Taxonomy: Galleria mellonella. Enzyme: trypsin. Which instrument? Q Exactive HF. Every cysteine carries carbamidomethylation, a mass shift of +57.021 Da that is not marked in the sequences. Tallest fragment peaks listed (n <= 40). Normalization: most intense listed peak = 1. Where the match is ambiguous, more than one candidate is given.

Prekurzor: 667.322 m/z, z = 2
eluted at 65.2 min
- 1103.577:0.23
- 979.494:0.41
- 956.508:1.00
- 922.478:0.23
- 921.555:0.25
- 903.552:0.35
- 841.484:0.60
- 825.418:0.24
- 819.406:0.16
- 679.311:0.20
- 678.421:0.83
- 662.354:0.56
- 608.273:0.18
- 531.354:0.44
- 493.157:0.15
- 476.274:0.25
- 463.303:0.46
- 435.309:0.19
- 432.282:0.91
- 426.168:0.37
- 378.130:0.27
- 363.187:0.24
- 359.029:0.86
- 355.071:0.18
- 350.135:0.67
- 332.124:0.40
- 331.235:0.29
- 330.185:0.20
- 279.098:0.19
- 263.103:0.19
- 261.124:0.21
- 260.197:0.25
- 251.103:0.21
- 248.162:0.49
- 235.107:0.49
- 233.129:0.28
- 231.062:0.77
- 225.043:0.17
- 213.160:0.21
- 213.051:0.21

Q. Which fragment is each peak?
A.
- 260.197: y2
- 331.235: y3
- 432.282: y4
- 531.354: y5
- 678.421: y6
- 841.484: y7
- 956.508: y8
- 1103.577: y9
- 231.062: b2
- 378.130: b3
- 493.157: b4
- 213.051: b2-H2O
- 350.135: a3
- 235.107: int. N(deam)F-CO
- 251.103: int. DY-CO
- 263.103: int. N(deam)F
- 279.098: int. DY
- 426.168: int. FDY

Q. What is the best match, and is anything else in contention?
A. DN(deam)FDYFVTALK, strong, 95%

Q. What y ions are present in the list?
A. y2, y3, y4, y5, y6, y7, y8 and y9.

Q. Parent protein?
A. Apolipophorin (Q68YP1), residues 590 to 600 (not unique: other genes encoding it, 1).

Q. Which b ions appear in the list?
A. b2, b3 and b4.

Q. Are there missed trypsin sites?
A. Count: 0.